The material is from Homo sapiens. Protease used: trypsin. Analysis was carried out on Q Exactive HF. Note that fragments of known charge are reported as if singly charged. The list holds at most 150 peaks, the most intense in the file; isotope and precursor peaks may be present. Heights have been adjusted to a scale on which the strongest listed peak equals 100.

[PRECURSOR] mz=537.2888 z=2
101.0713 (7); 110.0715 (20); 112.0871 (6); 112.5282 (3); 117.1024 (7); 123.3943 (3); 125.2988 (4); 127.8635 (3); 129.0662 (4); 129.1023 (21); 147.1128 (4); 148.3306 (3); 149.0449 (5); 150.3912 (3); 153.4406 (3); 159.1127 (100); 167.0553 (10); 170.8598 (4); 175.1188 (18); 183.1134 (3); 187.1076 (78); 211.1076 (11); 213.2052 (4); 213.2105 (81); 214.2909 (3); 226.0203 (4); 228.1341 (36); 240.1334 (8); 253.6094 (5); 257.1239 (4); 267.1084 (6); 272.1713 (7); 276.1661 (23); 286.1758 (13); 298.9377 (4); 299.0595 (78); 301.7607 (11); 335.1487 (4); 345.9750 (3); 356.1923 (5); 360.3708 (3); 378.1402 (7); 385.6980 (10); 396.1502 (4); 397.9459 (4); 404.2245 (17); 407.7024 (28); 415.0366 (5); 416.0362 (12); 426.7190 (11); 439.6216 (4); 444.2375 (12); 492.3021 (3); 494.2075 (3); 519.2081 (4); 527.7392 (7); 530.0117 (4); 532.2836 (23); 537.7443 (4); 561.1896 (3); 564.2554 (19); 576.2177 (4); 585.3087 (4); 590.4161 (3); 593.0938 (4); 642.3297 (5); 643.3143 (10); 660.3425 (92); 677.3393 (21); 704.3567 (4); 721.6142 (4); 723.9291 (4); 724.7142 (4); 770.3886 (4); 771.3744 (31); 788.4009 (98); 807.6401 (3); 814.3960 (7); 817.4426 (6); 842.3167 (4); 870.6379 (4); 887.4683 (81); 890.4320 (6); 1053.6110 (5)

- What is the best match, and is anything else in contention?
  1) SVVQQQQTR - confident, 99%

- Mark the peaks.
  101.0713 = immonium Q, 112.0871 = immonium R-NH3, 159.1127 = a2, 175.1188 = y1, 187.1076 = b2, 228.1341 = internal-VQ, 257.1239 = internal-QQ, 276.1661 = y2, 286.1758 = b3, 356.1923 = internal-VQQ, 385.6980 = y6-H2O^2+, 404.2245 = y3, 444.2375 = y7^2+, 532.2836 = y4, 642.3297 = y5-H2O, 643.3143 = y5-NH3, 660.3425 = y5, 770.3886 = y6-H2O, 771.3744 = y6-NH3, 788.4009 = y6, 887.4683 = y7

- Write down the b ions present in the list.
  b2 and b3.

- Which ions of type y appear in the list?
  y1, y2, y3, y4, y5, y6 and y7.